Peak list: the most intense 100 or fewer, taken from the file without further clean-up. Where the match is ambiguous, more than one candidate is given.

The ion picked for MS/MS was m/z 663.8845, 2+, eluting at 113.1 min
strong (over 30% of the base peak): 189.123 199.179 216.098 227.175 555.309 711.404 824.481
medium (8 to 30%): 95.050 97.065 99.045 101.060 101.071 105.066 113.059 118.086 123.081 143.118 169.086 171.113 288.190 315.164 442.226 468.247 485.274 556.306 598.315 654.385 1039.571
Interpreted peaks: 118.086 (y1), 189.123 (y2), 288.190 (y3), 227.175 (b2), 555.309 (b6), 654.385 (b7), 711.404 (b8), 824.481 (b9), 1039.571 (b11), 171.113 (y2-H2O), 485.274 (y5-H2O), 199.179 (a2), 216.098 (SQ internal), 315.164 (SQV internal), 101.071 (Imm-Q)
Best candidate: LLEGAAVGLSQVAV [99%]
Elemental formula: C59H103N15O19
Precursor error: -0.8 ppm
Backbone bonds with an ion: 8 of 13
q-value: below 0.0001
Neutral mass: 1325.754 Da
Order not fixed by the main ion series: E3-A6, S10-Q11

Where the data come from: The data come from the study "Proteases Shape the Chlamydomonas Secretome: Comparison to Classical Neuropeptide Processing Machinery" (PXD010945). Source species: Chlamydomonas reinhardtii. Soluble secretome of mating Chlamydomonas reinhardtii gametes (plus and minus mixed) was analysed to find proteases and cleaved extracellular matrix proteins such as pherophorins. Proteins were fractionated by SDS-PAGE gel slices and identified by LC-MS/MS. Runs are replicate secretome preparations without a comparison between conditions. Conditions of this sample: material: soluble secretome of mating gametes; extract: SDS-PAGE gel slice, tryptic digest. Digestion: trypsin. Instrument = Orbitrap Fusion.